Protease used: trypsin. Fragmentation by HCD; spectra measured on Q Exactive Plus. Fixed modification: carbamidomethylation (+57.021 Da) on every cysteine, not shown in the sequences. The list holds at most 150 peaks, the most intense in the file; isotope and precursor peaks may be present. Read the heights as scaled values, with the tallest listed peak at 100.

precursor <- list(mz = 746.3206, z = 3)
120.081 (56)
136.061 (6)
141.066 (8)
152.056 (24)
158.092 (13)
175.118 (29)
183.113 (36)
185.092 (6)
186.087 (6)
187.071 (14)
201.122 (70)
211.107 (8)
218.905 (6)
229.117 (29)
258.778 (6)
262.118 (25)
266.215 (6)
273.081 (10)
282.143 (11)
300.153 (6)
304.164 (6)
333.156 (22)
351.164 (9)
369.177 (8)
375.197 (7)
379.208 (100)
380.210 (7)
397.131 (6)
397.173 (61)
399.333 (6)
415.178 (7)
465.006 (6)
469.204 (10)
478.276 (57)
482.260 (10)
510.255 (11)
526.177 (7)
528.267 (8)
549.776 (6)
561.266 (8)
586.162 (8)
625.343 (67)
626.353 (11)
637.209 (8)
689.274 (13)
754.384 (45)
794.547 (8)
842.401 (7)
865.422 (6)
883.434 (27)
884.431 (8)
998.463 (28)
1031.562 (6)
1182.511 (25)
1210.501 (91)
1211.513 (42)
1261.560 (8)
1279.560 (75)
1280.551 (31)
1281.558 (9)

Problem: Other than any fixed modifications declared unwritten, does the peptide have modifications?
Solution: Yep: phosphorylation on S10.

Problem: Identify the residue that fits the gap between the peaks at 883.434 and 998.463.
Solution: The observed gap, 115.029, agrees with the residue mass of aspartate (D), 115.027.

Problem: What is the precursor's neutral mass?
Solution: Computed: 2235.940 Da. Method: (m/z − 1.00728) × 3.

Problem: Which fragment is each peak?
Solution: {"175.118": "y1+ +R", "379.208": "y3+ +GF", "478.276": "y4+ +V", "625.343": "y5+ +F", "754.384": "y6+ +E", "883.434": "y7+ +E", "998.463": "y8+ +D", "689.274": "y11++ +PS(+79.97)D", "229.117": "b2+ +EV", "300.153": "b3+ +A", "415.178": "b4+ +D", "528.267": "b5+ +I", "158.092": "y1-NH3+", "369.177": "y6-NH3++", "865.422": "y7-H2O+", "1182.511": "y10-H3PO4+", "1279.560": "y11-H3PO4+", "211.107": "b2-H2O+", "282.143": "b3-H2O+", "397.173": "b4-H2O+", "510.255": "b5-H2O+", "842.401": "b8-H2O+", "201.122": "a2+", "186.087": "internal NA", "187.071": "internal AD", "262.118": "internal FN", "304.164": "internal FVG", "333.156": "internal FNA", "120.081": "immonium F", "380.210": "y3+ M+1", "884.431": "y7+ M+1"}

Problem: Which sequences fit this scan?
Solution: EVADIFNAPS(+79.97)DDEEFVGFR
Confidence in the match: very strong
Could also be: none close

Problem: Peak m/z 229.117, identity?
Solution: The peak at m/z 229.117 is b2+: the first 2 residues (EV), charge 1+.

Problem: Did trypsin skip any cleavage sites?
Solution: No missed cleavages.

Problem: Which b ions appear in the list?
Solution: b2, b3, b4 and b5.